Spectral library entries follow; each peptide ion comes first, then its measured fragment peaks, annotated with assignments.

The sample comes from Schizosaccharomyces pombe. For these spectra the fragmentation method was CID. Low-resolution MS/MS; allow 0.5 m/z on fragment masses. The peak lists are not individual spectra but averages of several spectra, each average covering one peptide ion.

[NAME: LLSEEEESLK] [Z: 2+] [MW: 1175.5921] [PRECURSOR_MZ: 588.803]
199.20 -> I=92 [a2]
227.20 -> I=95 [b2]
347.20 -> I=34 [y3]
432.30 -> I=35 [y7²⁺]
466.80 -> I=102 [y8-H2O²⁺]
475.80 -> I=89 [y8²⁺]
480.00 -> I=52
531.40 -> I=73
532.30 -> I=60
535.90 -> I=89
537.50 -> I=40
544.70 -> I=38
545.50 -> I=35
547.60 -> I=37
548.70 -> I=37
552.50 -> I=64
553.90 -> I=93
557.10 -> I=54
558.10 -> I=48
562.20 -> I=220
567.10 -> I=36
568.10 -> I=73
570.20 -> I=149
571.10 -> I=201
572.40 -> I=41 [b5]
573.40 -> I=73
574.80 -> I=46
576.70 -> I=65
577.20 -> I=94
579.70 -> I=911 [precursor-H2O²⁺]
580.40 -> I=407
605.30 -> I=55 [y5]
734.40 -> I=104 [y6]
735.40 -> I=35 [y6 isotope]
782.10 -> I=34
863.40 -> I=64 [y7]
932.50 -> I=42 [y8-H2O]
950.40 -> I=999 [y8]
951.40 -> I=328 [y8 isotope]
961.50 -> I=50
END
Match confidence: 99%